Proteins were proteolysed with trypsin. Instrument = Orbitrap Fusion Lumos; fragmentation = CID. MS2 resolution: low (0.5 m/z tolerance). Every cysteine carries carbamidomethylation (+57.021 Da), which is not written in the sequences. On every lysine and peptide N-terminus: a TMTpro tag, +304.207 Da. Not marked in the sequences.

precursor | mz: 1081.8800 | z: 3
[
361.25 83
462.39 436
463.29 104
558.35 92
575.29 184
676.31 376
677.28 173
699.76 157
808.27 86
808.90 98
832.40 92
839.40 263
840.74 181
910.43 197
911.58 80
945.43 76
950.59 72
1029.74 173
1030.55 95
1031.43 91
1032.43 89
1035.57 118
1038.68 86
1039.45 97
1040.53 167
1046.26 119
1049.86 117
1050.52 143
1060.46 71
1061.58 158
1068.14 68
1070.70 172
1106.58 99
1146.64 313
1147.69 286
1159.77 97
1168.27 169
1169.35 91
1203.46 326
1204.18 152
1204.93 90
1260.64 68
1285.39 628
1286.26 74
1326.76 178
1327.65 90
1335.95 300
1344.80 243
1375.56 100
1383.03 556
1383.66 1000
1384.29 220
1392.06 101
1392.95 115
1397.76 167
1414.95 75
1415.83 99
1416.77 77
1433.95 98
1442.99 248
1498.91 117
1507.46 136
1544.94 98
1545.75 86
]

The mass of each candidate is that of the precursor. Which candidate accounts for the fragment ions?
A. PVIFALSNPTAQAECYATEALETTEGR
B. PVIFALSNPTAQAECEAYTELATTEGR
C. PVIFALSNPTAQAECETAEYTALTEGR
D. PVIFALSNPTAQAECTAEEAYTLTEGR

D. Matched b and y ions per candidate: 11 for A, 11 for B, 14 for C and 17 for D.

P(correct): 0.99
Labelled peaks:
361.25 y3
462.39 y4
463.29 y4 isotope
575.29 y5
676.31 y6
677.28 y6 isotope
808.27 b13++
832.40 b5
839.40 y7
910.43 y8
911.58 y8 isotope
945.43 b6
950.59 y17++
1029.74 b17-H2O++
1038.68 b17++
1039.45 y9
1040.53 y19-H2O++
1049.86 y19++
1106.58 y20++
1146.64 b8
1147.69 b8 isotope
1203.46 b20++
1326.76 b10-H2O
1327.65 b10-H2O isotope
1344.80 b10
1383.03 b23-H2O++
1397.76 b11-H2O
1415.83 b11
1416.77 b11 isotope